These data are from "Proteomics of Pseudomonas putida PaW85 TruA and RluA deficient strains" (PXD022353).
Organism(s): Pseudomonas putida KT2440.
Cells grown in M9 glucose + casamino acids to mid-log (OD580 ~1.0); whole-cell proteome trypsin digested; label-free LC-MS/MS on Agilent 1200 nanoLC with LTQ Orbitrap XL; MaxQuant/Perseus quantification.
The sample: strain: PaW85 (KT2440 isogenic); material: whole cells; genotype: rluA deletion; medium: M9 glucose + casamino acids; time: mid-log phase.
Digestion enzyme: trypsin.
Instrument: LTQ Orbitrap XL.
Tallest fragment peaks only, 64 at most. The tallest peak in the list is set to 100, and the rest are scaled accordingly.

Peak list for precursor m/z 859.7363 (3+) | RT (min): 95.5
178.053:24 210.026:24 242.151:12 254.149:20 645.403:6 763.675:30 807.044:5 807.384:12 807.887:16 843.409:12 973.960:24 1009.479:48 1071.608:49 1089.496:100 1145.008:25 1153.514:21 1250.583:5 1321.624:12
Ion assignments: 1089.50 [y20 2+] | 1009.48 [y19 2+] | 1145.01 [y21-NH3 2+] | 973.96 [y18 2+] | 1153.51 [y21 2+] | 254.15 [b3-H2O] | 807.89 [y15 2+] | 242.15 [LQ internal] | 807.38 [y22 3+ iso1] | 843.41 [y16 2+] | 1321.62 [y12] | 645.40 [y5] | 1250.58 [y11] | 807.04 [y22 3+]
Suggested sequence: ASLQC(+57.02)ANFAHGVAGC(+57.02)GSEDKQTLR (0.90)
Molecular formula: C105H169N35O37S2; Calculated mass: 2576.1860 Da; Precursor error: +0.4 ppm; Bond coverage: 10 of 23; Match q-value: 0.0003; Organism: Pseudomonas putida